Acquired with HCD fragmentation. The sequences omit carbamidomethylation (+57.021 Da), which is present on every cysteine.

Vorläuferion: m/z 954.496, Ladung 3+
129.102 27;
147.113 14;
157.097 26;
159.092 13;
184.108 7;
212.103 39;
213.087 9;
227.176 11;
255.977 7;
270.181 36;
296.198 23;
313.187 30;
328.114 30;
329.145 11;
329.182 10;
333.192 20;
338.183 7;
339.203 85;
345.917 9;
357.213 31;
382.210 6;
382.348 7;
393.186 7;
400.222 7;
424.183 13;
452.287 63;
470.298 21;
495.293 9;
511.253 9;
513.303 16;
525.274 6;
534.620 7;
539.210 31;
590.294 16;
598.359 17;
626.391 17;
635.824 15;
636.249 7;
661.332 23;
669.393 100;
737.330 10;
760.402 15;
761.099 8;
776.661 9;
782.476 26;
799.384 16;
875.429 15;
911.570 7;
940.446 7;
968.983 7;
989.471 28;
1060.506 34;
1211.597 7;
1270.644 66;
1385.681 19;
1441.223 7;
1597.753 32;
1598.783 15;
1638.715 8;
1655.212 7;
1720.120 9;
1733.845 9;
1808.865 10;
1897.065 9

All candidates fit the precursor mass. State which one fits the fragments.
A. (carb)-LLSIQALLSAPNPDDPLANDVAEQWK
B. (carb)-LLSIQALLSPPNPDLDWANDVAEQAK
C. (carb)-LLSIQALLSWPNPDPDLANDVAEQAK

Best fit: A
Matched b and y fragment ions: 22 for A, 9 for B and 12 for C.

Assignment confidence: high, 99%
Interpreted peaks: 129.102 is a1, 147.113 is y1, 157.097 is b1, 159.092 is Imm-W, 184.108 is int PN-CO, 212.103 is int PN, 213.087 is int PD, 227.176 is int LL, 270.181 is b2, 313.187 is int IQA, 328.114 is int PDD, 329.145 is int NDV, 329.182 is int SIQ, 333.192 is y2, 339.203 is b3-H2O, 357.213 is b3, 400.222 is int SIQA, 424.183 is int PNPD, 452.287 is b4-H2O, 470.298 is b4, 511.253 is int PLAND, 539.210 is int PNPDD, 590.294 is y4, 598.359 is b5, 635.824 is y11 2+, 661.332 is y5, 669.393 is b6, 760.402 is y6, 782.476 is b7, 799.384 is y14 2+, 875.429 is y7, 940.446 is y17 2+, 989.471 is y8, 1060.506 is y9, 1270.644 is y11, 1385.681 is y12, 1597.753 is y14, 1808.865 is y16